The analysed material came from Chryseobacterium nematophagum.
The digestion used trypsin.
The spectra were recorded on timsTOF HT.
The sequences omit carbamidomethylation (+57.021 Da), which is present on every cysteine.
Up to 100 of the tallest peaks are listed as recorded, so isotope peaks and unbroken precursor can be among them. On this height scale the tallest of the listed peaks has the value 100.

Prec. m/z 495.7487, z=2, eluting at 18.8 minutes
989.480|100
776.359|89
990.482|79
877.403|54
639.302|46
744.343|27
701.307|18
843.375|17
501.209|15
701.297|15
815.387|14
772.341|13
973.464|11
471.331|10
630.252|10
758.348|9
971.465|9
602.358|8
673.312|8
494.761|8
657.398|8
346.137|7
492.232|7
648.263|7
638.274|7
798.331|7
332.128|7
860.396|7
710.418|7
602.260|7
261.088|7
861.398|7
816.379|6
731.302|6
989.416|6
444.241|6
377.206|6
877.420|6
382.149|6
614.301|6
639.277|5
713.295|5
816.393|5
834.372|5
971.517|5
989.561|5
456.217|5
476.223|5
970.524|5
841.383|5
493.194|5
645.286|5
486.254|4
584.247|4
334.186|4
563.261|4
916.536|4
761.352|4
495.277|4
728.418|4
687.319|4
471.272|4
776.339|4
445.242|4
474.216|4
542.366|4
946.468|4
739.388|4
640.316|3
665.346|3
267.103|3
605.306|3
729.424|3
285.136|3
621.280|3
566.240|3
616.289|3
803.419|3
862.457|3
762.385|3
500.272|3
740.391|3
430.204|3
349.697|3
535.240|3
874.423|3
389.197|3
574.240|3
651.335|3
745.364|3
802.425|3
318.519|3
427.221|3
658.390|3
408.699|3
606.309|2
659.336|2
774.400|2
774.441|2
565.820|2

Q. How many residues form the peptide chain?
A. The peptide is 8 residues long.

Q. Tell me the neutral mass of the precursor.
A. A neutral mass of 989.483 Da follows from (m/z − 1.00728) × 2.

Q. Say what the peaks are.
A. 334.186 -> b_3-H2O, 377.206 -> y_3, 430.204 -> y_7-H2O²⁺, 474.216 -> y_4-H2O, 492.232 -> y_4, 493.194 -> internal-FDTE, 501.209 -> internal-THFD, 614.301 -> b_5, 621.280 -> y_5-H2O, 639.302 -> y_5, 758.348 -> y_6-H2O, 776.359 -> y_6, 860.396 -> y_7-NH3, 861.398 -> y_7-NH3 iso1, 877.403 -> y_7

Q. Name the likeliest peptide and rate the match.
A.
* ITHFDTEK (prob. 98%)

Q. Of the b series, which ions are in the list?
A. b5.

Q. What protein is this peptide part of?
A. 3-oxoacyl-[acyl-carrier-protein] synthase 2 (fabF, A0A3M7TBL0), residues 36 to 43.

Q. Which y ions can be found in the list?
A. y3, y4, y5, y6 and y7.